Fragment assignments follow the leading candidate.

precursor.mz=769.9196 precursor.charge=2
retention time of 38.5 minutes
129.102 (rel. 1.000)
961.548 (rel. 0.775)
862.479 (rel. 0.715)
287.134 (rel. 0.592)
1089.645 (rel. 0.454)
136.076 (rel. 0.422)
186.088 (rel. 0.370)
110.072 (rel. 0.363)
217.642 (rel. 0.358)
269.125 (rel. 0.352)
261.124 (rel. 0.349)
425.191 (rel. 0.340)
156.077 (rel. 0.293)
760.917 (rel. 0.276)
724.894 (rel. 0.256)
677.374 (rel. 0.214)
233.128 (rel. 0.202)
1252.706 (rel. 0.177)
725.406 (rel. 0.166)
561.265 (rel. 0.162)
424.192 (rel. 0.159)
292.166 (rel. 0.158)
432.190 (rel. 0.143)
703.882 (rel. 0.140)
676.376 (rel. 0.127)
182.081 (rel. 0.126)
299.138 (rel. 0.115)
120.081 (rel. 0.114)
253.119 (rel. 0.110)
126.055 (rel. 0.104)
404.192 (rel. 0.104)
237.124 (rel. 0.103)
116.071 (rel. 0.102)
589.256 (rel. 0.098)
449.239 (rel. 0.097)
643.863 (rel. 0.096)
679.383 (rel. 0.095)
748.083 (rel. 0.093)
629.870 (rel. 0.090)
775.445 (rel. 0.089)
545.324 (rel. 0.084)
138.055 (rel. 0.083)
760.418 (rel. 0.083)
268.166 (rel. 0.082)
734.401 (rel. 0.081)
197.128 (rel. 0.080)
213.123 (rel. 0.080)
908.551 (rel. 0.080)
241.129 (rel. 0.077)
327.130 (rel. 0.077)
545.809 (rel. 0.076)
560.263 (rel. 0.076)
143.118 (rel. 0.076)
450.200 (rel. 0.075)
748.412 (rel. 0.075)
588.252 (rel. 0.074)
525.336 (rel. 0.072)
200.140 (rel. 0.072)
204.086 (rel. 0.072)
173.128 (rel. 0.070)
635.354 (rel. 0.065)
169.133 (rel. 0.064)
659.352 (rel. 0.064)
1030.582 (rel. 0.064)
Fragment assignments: 136.076 is immonium Y, 169.133 is internal PV-28, 182.081 is y1, 186.088 is b2, 197.128 is internal PV, 253.119 is y2, 268.166 is internal APV, 269.125 is b3-18, 287.134 is b3, 292.166 is internal YK, 432.190 is b4-18, 449.239 is y4, 450.200 is b4, 545.324 is y10^2, 545.809 is b10^2, 561.265 is b5-17, 635.354 is b12-17^2, 643.863 is b12^2, 659.352 is b6-18, 676.376 is y6, 677.374 is b6, 679.383 is b13^2, 725.406 is y13-18^2, 734.401 is y13^2, 760.917 is p-18^2, 775.445 is y7, 862.479 is y8, 961.548 is y9, 1089.645 is y10, 1252.706 is y11
Putative peptide: ANTYKVSVRAPVAY
Confidence: near certain
Also possible: none in contention
Formula: C70H111N19O20
Error: -0.4 ppm
Explained intensity: 54%
Source protein: Uncharacterized protein (HERILL_LOCUS5718, A0A7R8UMG2)
Order taken from the database: R9-A10, P11-V12

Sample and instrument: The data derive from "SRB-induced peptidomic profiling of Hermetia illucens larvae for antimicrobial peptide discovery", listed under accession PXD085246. The sample is from Hermetia illucens. Whole larvae collected 24 h after injection were ground in liquid nitrogen and lysed in 8 M urea with protease inhibitor, sonicated and centrifuged; peptides were collected by ultrafiltration and analysed by EASY-nLC 1200 nanoLC-MS/MS on a Q Exactive HF-X. Sample conditions: material: whole larvae; time: fifth-instar larvae, 24 h after challenge; treatment: untreated control; extract: 8 M urea lysate, ultrafiltration filtrate (peptides). Protease treatment was omitted before the peptides were measured. These are HCD spectra acquired on Q Exactive HF-X.